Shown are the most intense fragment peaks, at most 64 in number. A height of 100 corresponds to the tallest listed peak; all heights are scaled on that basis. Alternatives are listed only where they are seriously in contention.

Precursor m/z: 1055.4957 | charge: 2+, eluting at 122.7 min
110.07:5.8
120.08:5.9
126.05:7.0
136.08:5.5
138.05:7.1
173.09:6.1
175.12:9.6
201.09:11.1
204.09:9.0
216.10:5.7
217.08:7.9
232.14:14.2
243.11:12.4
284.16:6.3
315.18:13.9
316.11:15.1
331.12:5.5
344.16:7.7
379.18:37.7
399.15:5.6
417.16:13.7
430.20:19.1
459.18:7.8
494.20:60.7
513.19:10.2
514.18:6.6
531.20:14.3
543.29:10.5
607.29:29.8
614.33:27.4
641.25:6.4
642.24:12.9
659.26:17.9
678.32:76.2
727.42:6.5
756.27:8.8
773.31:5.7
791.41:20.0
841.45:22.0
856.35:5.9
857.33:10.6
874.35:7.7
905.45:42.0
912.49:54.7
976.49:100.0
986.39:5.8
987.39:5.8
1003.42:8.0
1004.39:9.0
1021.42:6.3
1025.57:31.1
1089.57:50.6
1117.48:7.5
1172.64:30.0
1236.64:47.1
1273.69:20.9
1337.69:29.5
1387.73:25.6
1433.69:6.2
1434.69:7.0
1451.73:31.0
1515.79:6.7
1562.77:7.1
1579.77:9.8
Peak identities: 175.12 y1 +R; 232.14 y2 +G; 379.18 y3 +M[+15.9949]; 494.20 y4 +D; 607.29 y5 +I; 678.32 y6 +A; 791.41 y7 +I; 905.45 y8 +N; 976.49 y9 +A; 1089.57 y10 +I; 1236.64 y11 +F; 1337.69 y12 +T; 1451.73 y13 +N; 201.09 b2 +AE; 316.11 b3 +D; 417.16 b4 +T; 531.20 b5 +N; 659.26 b6 +Q; 773.31 b7 +N; 874.35 b8 +T; 1021.42 b9 +F; 315.18 y3-CH4SO; 430.20 y4-CH4SO; 543.29 y5-CH4SO; 614.33 y6-CH4SO; 841.45 y8-CH4SO; 912.49 y9-CH4SO; 1025.57 y10-CH4SO; 1172.64 y11-CH4SO; 1273.69 y12-CH4SO; 1387.73 y13-CH4SO; 1434.69 y13-NH3; 1515.79 y14-CH4SO; 1562.77 y14-NH3; 399.15 b4-H2O; 513.19 b5-H2O; 514.18 b5-NH3; 641.25 b6-H2O; 642.24 b6-NH3; 756.27 b7-NH3; 857.33 b8-NH3; 1003.42 b9-H2O; 1004.39 b9-NH3; 1117.48 b10-NH3; 173.09 a2; 216.10 internal TN; 217.08 internal DT; 243.11 internal NQ; 331.12 internal DTN; 344.16 internal TNQ; 459.18 internal DTNQ; 120.08 immonium F
Plausible peptides:
1) AEDTNQNTFIANIAIDM[+15.9949]GR [very high, 99%]
Mods: oxidation on M17
Formula: C87H140N26O33S
Calculated mass: 2108.9797 Da
Explained intensity: 93%
Cleavages seen: 17 of 18
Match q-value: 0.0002
Observed mass: 2108.977 Da

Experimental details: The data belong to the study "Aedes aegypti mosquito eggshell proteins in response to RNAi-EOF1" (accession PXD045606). The sample is from Aedes aegypti aegypti. Sample conditions: material: eggshell from mature ovarian follicles; extract: 6 M guanidine hydrochloride extraction, gel band; time: 4 days after blood meal. For digestion, trypsin was used. Measurements were performed with Q Exactive Plus as the instrument.